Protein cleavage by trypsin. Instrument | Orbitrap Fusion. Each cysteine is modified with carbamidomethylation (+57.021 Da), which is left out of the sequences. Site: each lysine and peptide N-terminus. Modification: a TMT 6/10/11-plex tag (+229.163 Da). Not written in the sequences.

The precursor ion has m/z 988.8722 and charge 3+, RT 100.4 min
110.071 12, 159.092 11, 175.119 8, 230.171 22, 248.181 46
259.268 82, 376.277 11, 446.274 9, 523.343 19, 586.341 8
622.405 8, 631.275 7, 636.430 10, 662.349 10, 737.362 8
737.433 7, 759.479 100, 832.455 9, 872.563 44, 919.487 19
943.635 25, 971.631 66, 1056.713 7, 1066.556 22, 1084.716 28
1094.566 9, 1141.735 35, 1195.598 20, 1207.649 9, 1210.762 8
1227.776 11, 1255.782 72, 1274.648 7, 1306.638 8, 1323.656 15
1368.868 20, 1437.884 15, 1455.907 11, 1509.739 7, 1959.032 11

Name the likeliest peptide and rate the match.
KGDIVIGNLSWQEFSAVSESALR
Confidence in the match: 90%

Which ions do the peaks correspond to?
- 159.092: imm(W)
- 175.119: y1
- 230.171: intact tag
- 446.274: y4
- 662.349: y6
- 759.479: b3
- 832.455: y8
- 872.563: b4
- 919.487: y9
- 943.635: a5
- 971.631: b5
- 1066.556: y10
- 1084.716: b6
- 1141.735: b7
- 1195.598: y11
- 1255.782: b8
- 1306.638: y12-17
- 1323.656: y12
- 1368.868: b9
- 1437.884: b10-18
- 1455.907: b10
- 1509.739: y13

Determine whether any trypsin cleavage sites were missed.
1 missed: after K1.

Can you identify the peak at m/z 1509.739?
m/z 1509.739: y13, the last 13 residues (WQEFSAVSESALR), charge 1+.